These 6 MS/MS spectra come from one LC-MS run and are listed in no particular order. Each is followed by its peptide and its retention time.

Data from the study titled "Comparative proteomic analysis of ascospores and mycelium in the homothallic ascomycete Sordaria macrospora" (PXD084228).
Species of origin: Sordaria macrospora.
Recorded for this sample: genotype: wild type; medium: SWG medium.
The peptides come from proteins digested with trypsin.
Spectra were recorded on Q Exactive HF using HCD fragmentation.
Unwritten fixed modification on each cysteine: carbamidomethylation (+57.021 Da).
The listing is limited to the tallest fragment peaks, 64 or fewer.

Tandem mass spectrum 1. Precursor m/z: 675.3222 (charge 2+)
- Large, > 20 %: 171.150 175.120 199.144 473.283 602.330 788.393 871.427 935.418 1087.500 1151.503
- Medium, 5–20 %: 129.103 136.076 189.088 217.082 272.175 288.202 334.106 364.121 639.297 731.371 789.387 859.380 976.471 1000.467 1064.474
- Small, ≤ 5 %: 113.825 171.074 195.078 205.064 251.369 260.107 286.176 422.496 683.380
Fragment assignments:
a2 171.150
y1 175.120
int SE-CO 189.088
b2 199.144
int M(ox)G 205.064
int SE 217.082
b3 286.176
y2 288.202
int EM(ox)G 334.106
int SEM(ox) 364.121
y4 473.283
y5 602.330
y6 731.371
y7 788.393
y8-CH4SO 871.427
y8 935.418
y9-CH4SO 1000.467
y9 1064.474
y10-CH4SO 1087.500
y10 1151.503
Top hit: VVSEM(ox)GEEGQIR (confident)
Eluted at 16.2 min

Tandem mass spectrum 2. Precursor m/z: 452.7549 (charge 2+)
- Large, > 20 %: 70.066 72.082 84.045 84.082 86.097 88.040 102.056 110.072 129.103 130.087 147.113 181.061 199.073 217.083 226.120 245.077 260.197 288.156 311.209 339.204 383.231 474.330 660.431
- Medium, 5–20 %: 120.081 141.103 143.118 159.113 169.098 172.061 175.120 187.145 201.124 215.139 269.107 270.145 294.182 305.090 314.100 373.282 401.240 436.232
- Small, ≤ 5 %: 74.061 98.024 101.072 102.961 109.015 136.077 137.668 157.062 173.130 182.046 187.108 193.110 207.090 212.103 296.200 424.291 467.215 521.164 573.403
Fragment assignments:
immonium V 72.082
immonium T 74.061
immonium E-H2O 84.045
immonium K-NH3 84.082
immonium L/I 86.097
a1 88.040
immonium E 102.056
y1-H2O 129.103
y1-NH3 130.087
y1 147.113
int SV-CO 159.113
int SV-H2O 169.098
int VT-CO 173.130
int SV 187.108
int TL-CO 187.145
int VT 201.124
int TL 215.139
a2 217.083
b2 245.077
y2 260.197
int SVT-H2O 270.145
int SVT 288.156
b3-H2O 314.100
y3 373.282
int SVTL 401.240
y4 474.330
y5 573.403
y6 660.431
Top hit: DESVTLLK (confident)
Eluted at 29.0 min

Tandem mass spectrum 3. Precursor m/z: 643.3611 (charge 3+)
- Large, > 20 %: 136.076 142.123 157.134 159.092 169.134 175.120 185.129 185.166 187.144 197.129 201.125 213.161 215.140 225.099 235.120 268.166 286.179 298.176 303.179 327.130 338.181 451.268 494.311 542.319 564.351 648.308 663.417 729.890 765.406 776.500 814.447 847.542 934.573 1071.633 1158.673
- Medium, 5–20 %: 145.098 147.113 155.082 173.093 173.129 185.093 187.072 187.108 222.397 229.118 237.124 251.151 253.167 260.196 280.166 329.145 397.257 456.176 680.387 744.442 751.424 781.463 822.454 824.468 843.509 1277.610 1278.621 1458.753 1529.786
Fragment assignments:
immonium Y 136.076
int TA-CO 145.098
int TA-H2O 155.082
int AL-CO 157.134
int TA 173.093
y1 175.120
int AL 185.129
int LV-CO 185.166
int GE 187.072
a2 187.144
b2-H2O 197.129
int LV 213.161
b2 215.140
int SH 225.099
b3-H2O 268.166
b3 286.179
y2 338.181
y3 451.268
y4 564.351
y5 663.417
y14++ 729.890
y15++ 765.406
y6 776.500
y7 847.542
y8 934.573
y9 1071.633
y10 1158.673
y14 1458.753
y15 1529.786
Top hit: ITALAGGGESHSALVLLYR (confident)
Eluted at 53.0 min

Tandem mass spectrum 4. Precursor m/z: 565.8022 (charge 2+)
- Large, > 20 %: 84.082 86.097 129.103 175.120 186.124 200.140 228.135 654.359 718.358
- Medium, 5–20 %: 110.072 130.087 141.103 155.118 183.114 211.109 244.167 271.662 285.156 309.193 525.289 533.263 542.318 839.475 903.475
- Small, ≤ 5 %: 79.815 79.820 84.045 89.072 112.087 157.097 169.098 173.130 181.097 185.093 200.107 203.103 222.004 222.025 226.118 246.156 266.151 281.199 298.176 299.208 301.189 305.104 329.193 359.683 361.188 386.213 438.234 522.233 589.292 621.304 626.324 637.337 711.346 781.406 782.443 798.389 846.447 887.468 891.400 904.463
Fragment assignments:
immonium E-H2O 84.045
immonium K-NH3 84.082
immonium L/I 86.097
immonium R-NH3 112.087
y1 175.120
a2 200.140
b2-NH3 211.109
b2 228.135
y2 246.156
b3 285.156
int LGK 299.208
y3-CH4SO 329.193
y6++ 359.683
y4 522.233
y5 621.304
y6-CH4SO 654.359
y6 718.358
y8-CH4SO 839.475
y7 846.447
y8 903.475
Top hit: NLGKPVEM(ox)AR (confident)
Eluted at 14.6 min

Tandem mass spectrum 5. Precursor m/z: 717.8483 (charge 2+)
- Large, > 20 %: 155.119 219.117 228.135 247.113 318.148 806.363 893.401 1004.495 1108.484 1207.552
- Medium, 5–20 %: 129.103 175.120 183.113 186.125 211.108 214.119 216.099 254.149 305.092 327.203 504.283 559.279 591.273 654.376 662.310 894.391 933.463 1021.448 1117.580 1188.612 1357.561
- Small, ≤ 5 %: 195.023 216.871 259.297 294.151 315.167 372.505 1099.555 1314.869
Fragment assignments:
y1 175.120
int NV-CO 186.125
b2-NH3 211.108
int NV 214.119
int SQ 216.099
b2 228.135
int VSQ 315.167
b3 327.203
y5 591.273
y6 662.310
y8 806.363
y9 893.401
y10 1021.448
y11 1108.484
y12 1207.552
Top hit: INVSQSSGAGETER (confident)
Looks chimeric with: M(ox)VALATTATHSSTK, 2+, precursor 717.87. Ions: b2 247.113, b3 318.148, y5 559.279, y9 933.463, y10 1004.495, y11 1117.580
Eluted at 15.4 min

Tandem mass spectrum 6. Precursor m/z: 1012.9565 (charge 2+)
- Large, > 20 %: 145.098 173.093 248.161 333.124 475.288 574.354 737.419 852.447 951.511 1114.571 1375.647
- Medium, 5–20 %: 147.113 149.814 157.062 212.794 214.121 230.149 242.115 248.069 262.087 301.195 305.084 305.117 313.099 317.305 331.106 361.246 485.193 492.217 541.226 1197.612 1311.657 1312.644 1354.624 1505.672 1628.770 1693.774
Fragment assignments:
a2 145.098
y1 147.113
b2 173.093
int VN 214.121
y2-H2O 230.149
int CS 248.069
y2 248.161
int NM(ox) 262.087
b3 333.124
y3 361.246
y4 475.288
int YVDY 541.226
y5 574.354
y6 737.419
y7 852.447
y8 951.511
y9 1114.571
y10-CH4SO 1197.612
y11-CH4SO 1311.657
y11 1375.647
Top hit: TACSTENM(ox)YVDYVNITK (confident)
Eluted at 40.9 min